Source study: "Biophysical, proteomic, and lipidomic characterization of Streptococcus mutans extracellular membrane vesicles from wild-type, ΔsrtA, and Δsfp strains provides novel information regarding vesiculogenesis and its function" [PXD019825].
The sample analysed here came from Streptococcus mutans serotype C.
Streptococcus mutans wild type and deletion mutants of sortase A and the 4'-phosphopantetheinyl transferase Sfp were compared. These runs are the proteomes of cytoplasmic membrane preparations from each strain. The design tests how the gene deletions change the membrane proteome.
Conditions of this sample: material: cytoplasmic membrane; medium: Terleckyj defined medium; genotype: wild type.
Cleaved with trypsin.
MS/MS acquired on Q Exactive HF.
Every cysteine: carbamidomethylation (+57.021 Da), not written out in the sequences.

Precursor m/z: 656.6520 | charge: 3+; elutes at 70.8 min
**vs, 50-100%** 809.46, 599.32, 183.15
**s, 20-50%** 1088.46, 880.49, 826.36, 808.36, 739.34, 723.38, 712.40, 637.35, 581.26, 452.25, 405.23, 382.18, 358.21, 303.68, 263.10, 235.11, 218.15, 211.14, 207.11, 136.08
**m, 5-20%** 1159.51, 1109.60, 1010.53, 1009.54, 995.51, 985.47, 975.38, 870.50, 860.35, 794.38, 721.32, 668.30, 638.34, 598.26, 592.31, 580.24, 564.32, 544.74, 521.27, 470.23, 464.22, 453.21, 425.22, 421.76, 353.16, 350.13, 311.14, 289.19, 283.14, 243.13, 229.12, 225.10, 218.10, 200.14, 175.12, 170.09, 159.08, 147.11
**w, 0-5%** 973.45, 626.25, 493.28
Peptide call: LDSHQSASFDAPIFYAAK (prob. 0.99)
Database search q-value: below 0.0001
Protein match: Glucanase (IGS65_001480, A0AAX1K3B2)
Residues: 313-330
Interpreted peaks: {"y1": 147.11, "y2": 218.15, "y3": 289.19, "y4": 452.25, "y5": 599.32, "y6": 712.40, "y7": 809.46, "y7^2": 405.23, "y8": 880.49, "y9": 995.51, "b2": 229.12, "b4": 453.21, "b5": 581.26, "b6": 668.30, "b7": 739.34, "b8": 826.36, "b9": 973.45, "b10": 1088.46, "b10^2": 544.74, "b11": 1159.51, "b11^2": 580.24, "y2-18": 200.14, "b7-18": 721.32, "b8-18": 808.36, "a4": 425.22, "internal SA": 159.08, "internal PI-28": 183.15, "internal SF-28": 207.11, "internal PI": 211.14, "internal SH": 225.10, "internal SF": 235.11, "internal FD": 263.10, "internal FY-28": 283.14, "internal FY": 311.14, "internal SFD": 350.13, "internal SHQ": 353.16, "internal PIF": 358.21, "internal FYA": 382.18, "internal PIFY": 521.27, "internal PIFYA": 592.31, "imm. Y": 136.08}